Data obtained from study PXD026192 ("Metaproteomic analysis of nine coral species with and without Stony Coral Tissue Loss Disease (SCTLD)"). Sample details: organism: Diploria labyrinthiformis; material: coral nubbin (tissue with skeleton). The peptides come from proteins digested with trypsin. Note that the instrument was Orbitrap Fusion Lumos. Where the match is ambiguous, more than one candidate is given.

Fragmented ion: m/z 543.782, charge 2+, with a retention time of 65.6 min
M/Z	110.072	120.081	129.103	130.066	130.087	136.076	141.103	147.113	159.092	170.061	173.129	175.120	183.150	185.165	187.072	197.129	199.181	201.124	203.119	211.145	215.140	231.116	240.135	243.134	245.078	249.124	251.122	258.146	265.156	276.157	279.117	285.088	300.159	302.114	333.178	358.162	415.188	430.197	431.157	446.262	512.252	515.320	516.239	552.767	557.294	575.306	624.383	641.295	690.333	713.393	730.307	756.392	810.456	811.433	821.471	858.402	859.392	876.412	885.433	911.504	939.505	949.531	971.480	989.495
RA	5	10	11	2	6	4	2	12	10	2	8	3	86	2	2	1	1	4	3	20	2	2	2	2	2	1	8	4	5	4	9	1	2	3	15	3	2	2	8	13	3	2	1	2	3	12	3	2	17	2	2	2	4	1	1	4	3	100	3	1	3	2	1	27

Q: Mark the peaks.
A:
129.103,y1-H2O
130.087,y1-NH3
147.113,y1
159.092,imm. W
183.150,a2
187.072,internal-GE
211.145,b2
215.140,internal-EL-CO
243.134,internal-EL
245.078,internal-DE
258.146,y2-H2O
276.157,y2
300.159,internal-ELG
302.114,internal-WD
333.178,y3
358.162,internal-DEL
430.197,y7-NH3^2
431.157,internal-WDE
446.262,y4
512.252,b4
557.294,y5-H2O
575.306,y5
641.295,b5
690.333,y6
858.402,y7-H2O
859.392,y7-NH3
876.412,y7
971.480,y8-H2O
989.495,y8

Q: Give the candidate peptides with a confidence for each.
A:
#1 PIWDELGEK	very strong

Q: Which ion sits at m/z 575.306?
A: m/z 575.306 is assigned as y5, that is, the last 5 residues (ELGEK), charge 1+.

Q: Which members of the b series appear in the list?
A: b2, b4 and b5.

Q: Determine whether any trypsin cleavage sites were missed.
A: Count: 0.

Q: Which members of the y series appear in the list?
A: y1, y2, y3, y4, y5, y6, y7 and y8.